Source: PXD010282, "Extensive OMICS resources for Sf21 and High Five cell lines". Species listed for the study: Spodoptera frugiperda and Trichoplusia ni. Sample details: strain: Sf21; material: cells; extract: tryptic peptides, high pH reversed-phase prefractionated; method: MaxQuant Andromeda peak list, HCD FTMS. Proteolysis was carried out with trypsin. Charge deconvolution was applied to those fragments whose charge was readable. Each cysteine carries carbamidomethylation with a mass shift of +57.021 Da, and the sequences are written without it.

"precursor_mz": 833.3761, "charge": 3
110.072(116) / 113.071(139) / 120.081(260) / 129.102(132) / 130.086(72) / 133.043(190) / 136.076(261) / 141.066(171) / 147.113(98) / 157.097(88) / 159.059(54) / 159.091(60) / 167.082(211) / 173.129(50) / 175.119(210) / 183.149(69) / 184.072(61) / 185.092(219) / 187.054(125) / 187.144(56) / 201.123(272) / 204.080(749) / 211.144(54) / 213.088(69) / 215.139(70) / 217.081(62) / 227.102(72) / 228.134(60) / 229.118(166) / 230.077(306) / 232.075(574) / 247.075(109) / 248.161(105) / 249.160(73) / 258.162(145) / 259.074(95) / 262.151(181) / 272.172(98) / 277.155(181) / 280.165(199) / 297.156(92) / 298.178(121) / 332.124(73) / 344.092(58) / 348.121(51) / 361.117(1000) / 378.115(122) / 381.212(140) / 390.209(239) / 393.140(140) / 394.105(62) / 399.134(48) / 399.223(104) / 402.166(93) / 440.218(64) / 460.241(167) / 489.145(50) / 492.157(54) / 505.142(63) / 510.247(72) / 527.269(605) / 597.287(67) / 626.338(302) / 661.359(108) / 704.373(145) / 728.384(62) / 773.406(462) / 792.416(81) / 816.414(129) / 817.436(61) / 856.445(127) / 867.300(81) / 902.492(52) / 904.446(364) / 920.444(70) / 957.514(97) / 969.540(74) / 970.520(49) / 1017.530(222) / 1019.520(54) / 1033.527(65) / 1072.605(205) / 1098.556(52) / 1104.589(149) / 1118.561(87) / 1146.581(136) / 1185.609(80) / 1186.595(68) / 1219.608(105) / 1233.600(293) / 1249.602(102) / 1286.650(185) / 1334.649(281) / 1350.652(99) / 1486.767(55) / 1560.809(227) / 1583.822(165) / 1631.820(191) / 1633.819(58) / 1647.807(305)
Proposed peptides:
1. CAEMM(ox)DLPSLTSELMFVHQSR - 0.95
Matched intensity: 56%
Cleavages seen: 15 of 20
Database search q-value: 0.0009
Taxon: Spodoptera frugiperda
Order taken from the database: C1-A2, M5-L7, P8-L10
Assigned peaks: imm H = 110.072, imm F = 120.081, a1 = 133.043, int(PS-CO) = 157.097, int(PS-H2O) = 167.082, int(SL-CO) = 173.129, y1 = 175.119, int(LP-CO) = 183.149, int(PS) = 185.092, int(LT-CO) = 187.144, int(SL) = 201.123, a2 = 204.080, int(LP) = 211.144, int(LT) = 215.139, int(SE) = 217.081, int(DL) = 229.118, b2 = 232.075, y2 = 262.151, int(LPS-H2O) = 280.165, int(LPS) = 298.178, b3 = 361.117, y3 = 390.209, int(PSLT) = 399.223, b4 = 492.157, y4-NH3 = 510.247, y4 = 527.269, y5 = 626.338, y6 = 773.406, y14++ = 816.414, b7 = 867.300, y7 = 904.446, y8 = 1017.530, y9 = 1146.581, y10 = 1233.600, y11 = 1334.649, y14 = 1631.820